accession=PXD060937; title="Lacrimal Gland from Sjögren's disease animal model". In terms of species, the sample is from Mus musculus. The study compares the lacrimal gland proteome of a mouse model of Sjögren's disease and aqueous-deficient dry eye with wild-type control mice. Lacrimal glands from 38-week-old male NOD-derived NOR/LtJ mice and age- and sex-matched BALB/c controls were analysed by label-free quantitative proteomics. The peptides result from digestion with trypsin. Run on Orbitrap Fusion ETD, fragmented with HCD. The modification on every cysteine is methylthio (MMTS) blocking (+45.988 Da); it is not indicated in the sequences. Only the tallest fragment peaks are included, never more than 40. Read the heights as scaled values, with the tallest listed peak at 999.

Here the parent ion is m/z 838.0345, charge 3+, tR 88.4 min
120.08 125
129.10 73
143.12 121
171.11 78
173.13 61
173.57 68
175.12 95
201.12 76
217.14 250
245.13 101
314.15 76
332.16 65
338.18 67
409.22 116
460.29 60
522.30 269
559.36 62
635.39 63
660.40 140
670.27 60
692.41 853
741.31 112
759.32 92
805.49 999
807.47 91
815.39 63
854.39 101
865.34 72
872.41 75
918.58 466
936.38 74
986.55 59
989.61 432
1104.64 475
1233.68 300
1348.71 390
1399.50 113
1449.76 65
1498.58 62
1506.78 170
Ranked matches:
1. MLSLAEQQLVDCAQAFNNHGCK [fairly confident]
Molecular formula: C103H166N30O33S5; Calculated monoisotopic mass: 2511.0837 Da; Precursor mass error: -0.8 ppm; Bonds covered: 6 of 21; Protein: Pro-cathepsin H (Ctsh, P49935); Location: 159-180; Taxon: Mus musculus; Observed mass: 2511.082 Da
Fragment assignments: a2+ at 217.14 | Imm-F at 120.08 | y12+ at 1399.50 | b2+ at 245.13 | b3-H2O+ at 314.15 | y8+ at 936.38 | y1-H2O+ at 129.10 | y7+ at 865.34 | b3+ at 332.16 | y13+ at 1498.58
Further peaks fit a co-eluting peptide: GLGTDEDAIIGILAYR, charge 2, m/z 838.95; its peaks: b2+ at 171.11 | y1+ at 175.12 | y2+ at 338.18 | y3+ at 409.22 | y4+ at 522.30 | y5+ at 635.39 | y6+ at 692.41 | b8+ at 759.32 | y7+ at 805.49 | y8+ at 918.58 | y9+ at 989.61 | y10+ at 1104.64 | y11+ at 1233.68 | y12+ at 1348.71 | y13+ at 1449.76 | y14+ at 1506.78